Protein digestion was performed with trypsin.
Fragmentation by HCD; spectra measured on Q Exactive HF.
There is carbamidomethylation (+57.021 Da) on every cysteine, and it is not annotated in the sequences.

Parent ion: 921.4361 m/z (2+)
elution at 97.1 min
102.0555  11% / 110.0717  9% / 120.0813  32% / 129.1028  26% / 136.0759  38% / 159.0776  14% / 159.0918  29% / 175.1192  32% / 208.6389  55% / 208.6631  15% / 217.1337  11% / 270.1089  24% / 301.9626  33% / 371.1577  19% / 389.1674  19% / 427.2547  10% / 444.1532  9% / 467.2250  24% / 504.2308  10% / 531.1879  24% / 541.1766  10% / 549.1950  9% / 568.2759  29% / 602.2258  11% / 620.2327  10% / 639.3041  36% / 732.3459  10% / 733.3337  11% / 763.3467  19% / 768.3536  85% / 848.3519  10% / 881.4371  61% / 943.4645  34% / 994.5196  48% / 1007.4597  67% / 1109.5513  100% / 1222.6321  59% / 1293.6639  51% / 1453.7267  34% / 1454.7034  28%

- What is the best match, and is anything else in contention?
  ASETCALDLIEATYER (high, 99%)

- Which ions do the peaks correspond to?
  102.0555: imm E; 136.0759: imm Y; 159.0776: b2; 175.1192: y1; 270.1089: b3-H2O; 371.1577: b4-H2O; 389.1674: b4; 427.2547: int. LIEA; 467.2250: y3; 531.1879: b5-H2O; 549.1950: b5; 568.2759: y4; 602.2258: b6-H2O; 620.2327: b6; 639.3041: y5; 768.3536: y6; 848.3519: b8; 881.4371: y7; 994.5196: y8; 1109.5513: y9; 1222.6321: y10; 1293.6639: y11; 1453.7267: y12

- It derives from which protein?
  Amidophosphoribosyltransferase 1, chloroplastic (ASE1, Q9SI61), residues 283 to 298; it is shared, with other genes numbering 4.

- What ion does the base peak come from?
  The peak at m/z 1109.5513 comes from y9, that is, the last 9 residues (DLIEATYER), charge 1+.